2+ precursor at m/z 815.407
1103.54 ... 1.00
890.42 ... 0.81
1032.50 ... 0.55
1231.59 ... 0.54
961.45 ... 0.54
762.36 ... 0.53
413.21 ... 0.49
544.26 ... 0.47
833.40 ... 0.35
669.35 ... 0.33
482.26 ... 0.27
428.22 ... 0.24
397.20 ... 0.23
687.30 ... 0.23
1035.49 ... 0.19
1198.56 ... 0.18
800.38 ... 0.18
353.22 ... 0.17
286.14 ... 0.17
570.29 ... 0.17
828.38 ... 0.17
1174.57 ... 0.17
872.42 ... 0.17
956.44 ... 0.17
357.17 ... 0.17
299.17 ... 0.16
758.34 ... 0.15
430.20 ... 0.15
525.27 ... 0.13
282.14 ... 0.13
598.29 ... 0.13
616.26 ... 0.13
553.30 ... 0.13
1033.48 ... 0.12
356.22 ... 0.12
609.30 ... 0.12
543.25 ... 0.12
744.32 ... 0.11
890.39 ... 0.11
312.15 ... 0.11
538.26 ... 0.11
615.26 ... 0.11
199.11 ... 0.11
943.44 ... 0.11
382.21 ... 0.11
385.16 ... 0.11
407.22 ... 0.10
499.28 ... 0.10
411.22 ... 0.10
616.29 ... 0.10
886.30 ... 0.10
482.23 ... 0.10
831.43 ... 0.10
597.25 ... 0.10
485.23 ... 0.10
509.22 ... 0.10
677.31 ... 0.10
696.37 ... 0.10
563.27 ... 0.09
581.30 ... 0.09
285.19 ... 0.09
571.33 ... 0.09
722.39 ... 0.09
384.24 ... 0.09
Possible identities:
1. VGELGAAAAGAFAMHEK [high, 99%]
Modified residues: none; Measured neutral mass: 1628.799 Da
Peak assignments: 1103.54: y11, 890.42: y8, 1032.50: y10, 1231.59: y13, 961.45: y9, 762.36: y6, 413.21: y3, 544.26: y4, 833.40: y7, 669.35: b8, 286.14: b3, 1174.57: y12, 872.42: y8-18, 943.44: y9-18, 616.29: y13^2+, 722.39: b9-18

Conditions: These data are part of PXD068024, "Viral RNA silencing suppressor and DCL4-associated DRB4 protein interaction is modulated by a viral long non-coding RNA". The sample is from Nicotiana benthamiana. The study searches for host protein partners of the beet necrotic yellow vein virus silencing suppressor p14 in Nicotiana benthamiana leaves. Partners were captured by anti-Flag immunoprecipitation of transiently expressed Flag-p14 (against untagged p14) and by TurboID proximity labelling of TurboID-EYFP-p14 (against TurboID-EYFP), three biological replicates per construct, followed by LC-MS/MS. Sample details: material: leaf; treatment: TurboID-EYFP-p14 (bait); extract: streptavidin enrichment of biotinylated proteins; dose: 200 µM biotin; time: 40 h post-infiltration plus 6 h biotin; method: timsTOF Pro 2, DDA. enzyme=trypsin.